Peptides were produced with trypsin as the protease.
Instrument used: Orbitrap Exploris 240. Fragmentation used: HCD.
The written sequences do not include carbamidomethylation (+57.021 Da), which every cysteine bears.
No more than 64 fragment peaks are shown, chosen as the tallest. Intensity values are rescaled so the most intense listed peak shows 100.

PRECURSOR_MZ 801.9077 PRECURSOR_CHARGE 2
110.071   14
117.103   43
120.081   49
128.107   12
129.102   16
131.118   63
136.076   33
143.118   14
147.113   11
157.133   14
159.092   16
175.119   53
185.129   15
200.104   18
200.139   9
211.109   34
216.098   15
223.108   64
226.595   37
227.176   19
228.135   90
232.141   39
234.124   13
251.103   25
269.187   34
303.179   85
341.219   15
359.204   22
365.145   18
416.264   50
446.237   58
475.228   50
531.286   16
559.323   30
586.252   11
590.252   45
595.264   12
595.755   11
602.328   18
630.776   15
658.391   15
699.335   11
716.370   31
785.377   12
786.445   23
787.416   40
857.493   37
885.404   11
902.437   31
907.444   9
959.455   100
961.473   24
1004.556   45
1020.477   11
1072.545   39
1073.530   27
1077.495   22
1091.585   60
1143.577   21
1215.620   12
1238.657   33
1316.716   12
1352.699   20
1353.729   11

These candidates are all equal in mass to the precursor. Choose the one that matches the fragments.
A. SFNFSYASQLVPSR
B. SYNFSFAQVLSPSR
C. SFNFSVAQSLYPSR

Best fit: B
Match counts for b and y ions: 4 for A, 13 for B and 2 for C.

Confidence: very strong
Ion assignments:
175.119 y1
359.204 y3
446.237 y4
559.323 y5
658.391 y6
786.445 y7
857.493 y8
1004.556 y9
1091.585 y10
1238.657 y11
1352.699 y12
251.103 b2
365.145 b3
223.108 a2
341.219 QVL internal
120.081 Imm-F
136.076 Imm-Y